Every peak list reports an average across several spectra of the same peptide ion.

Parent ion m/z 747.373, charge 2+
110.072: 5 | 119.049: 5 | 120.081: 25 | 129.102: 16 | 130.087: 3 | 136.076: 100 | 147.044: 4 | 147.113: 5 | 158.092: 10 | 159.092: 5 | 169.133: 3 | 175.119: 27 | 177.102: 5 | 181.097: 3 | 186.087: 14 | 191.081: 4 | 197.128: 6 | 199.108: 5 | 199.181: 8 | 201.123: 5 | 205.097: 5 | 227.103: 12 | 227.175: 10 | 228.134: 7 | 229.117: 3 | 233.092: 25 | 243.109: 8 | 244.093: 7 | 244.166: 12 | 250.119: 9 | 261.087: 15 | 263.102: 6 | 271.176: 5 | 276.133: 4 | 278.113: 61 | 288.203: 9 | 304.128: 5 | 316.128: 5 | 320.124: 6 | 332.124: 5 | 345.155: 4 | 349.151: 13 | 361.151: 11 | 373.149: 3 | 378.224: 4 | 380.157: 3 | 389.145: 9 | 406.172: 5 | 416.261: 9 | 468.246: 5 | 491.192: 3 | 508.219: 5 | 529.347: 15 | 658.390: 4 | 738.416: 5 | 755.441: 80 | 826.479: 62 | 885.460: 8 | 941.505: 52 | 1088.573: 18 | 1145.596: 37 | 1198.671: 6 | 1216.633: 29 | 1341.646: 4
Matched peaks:
175.119  y1+
288.203  y2+
416.261  y3+
529.347  y4+
658.390  y5+
755.441  y6+
378.224  y6++
826.479  y7+
941.505  y8+
1088.573  y9+
1145.596  y10+
1216.633  y11+
278.113  b2+
349.151  b3+
406.172  b4+
158.092  y1-NH3+
271.176  y2-NH3+
738.416  y6-NH3+
261.087  b2-NH3+
332.124  b3-NH3+
389.145  b4-NH3+
250.119  a2+
177.102  internal GF-CO
186.087  internal NA
199.108  internal PE-CO
205.097  internal GF
227.103  internal PE
243.109  internal NAG
263.102  internal FD
276.133  internal AGF
320.124  internal GFD
468.246  internal PEIQ
120.081  imm(F)
136.076  imm(Y)
Shortlist:
- YNAGFDAPEIQLR	almost certain
Mods: none
Molecular formula: C67H100N18O21
Calculated mass: 1492.7310 Da
Bonds covered: 11 of 12
Stretches of unproven order: Y1-N2

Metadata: The sample was sourced from Escherichia coli. Fragment ions were generated by HCD.